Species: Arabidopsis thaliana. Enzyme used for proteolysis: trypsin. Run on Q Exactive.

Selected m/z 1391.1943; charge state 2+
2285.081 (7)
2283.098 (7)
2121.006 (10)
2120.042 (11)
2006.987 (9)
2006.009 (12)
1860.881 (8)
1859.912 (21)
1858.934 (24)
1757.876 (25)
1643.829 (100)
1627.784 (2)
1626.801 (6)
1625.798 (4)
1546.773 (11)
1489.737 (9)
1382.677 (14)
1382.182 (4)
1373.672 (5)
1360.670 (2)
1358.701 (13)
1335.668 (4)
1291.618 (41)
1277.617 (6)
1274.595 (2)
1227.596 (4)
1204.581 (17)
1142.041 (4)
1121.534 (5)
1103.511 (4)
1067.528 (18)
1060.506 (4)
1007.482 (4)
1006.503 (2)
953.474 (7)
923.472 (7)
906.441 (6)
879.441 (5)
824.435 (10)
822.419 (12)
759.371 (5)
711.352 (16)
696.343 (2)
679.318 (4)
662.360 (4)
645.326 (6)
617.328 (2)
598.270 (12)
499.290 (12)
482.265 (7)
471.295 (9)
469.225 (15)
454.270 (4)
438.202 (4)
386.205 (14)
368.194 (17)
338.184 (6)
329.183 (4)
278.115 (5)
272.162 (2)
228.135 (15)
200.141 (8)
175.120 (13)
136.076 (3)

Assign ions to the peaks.
m/z 175.120: y1 +R
m/z 338.184: y2 +Y
m/z 469.225: y3 +M
m/z 598.270: y4 +E
m/z 711.352: y5 +L
m/z 824.435: y6 +I
m/z 953.474: y7 +E
m/z 1067.528: y8 +N
m/z 1204.581: y9 +H
m/z 1291.618: y10 +S
m/z 1489.737: y12 +VV
m/z 1546.773: y13 +G
m/z 1643.829: y14 +P
m/z 822.419: y14 2+
m/z 1757.876: y15 +N
m/z 879.441: y15 2+
m/z 1858.934: y16 +T
m/z 2006.009: y17 +F
m/z 2120.042: y18 +N
m/z 2283.098: y19 +Y
m/z 1142.041: y19 2+
m/z 1277.617: y22 2+ +TGI
m/z 228.135: b2 +NL
m/z 329.183: b3 +T
m/z 386.205: b4 +G
m/z 499.290: b5 +I
m/z 662.360: b6 +Y
m/z 923.472: b8 +NF
m/z 1274.595: y10-NH3
m/z 1625.798: y14-H2O
m/z 1626.801: y14-NH3
m/z 368.194: b4-H2O
m/z 482.265: b5-NH3
m/z 645.326: b6-NH3
m/z 759.371: b7-NH3
m/z 906.441: b8-NH3
m/z 1006.503: b9-H2O
m/z 1007.482: b9-NH3
m/z 1121.534: b10-NH3
m/z 200.141: a2
m/z 471.295: a5
m/z 1382.182: precursor-H2O 2+
m/z 1382.677: precursor-NH3 2+
m/z 272.162: int(LTG)
m/z 278.115: int(YN)
m/z 136.076: immonium Y

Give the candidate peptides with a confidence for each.
NLTGIYNFTNPGVVSHNEILEMYR
Confidence: confident
Lower-ranked matches: none in contention

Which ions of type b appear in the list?
b2, b3, b4, b5, b6 and b8.

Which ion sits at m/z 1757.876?
The peak at m/z 1757.876 belongs to y15, i.e. the last 15 residues (NPGVVSHNEILEMYR), charge 1+.